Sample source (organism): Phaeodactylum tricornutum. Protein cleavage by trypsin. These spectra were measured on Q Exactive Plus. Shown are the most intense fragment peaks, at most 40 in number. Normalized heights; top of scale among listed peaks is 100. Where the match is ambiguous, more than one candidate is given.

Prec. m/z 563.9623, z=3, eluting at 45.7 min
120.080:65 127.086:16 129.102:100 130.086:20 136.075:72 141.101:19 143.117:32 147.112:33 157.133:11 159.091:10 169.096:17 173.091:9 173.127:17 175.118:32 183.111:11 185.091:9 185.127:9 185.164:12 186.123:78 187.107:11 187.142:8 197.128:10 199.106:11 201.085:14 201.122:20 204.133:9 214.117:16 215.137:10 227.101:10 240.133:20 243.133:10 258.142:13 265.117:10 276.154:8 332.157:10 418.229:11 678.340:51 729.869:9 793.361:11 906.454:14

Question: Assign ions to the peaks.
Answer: 147.112 -> y1; 276.154 -> y2; 418.229 -> y4; 678.340 -> y6; 793.361 -> y7; 906.454 -> y8; 214.117 -> b2; 129.102 -> y1-H2O; 130.086 -> y1-NH3; 258.142 -> y2-H2O; 729.869 -> y13-H2O++; 186.123 -> a2; 332.157 -> internal PYA; 136.075 -> immonium Y

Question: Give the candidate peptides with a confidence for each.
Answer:
1. NVEALEKLDPYAAEK [near certain]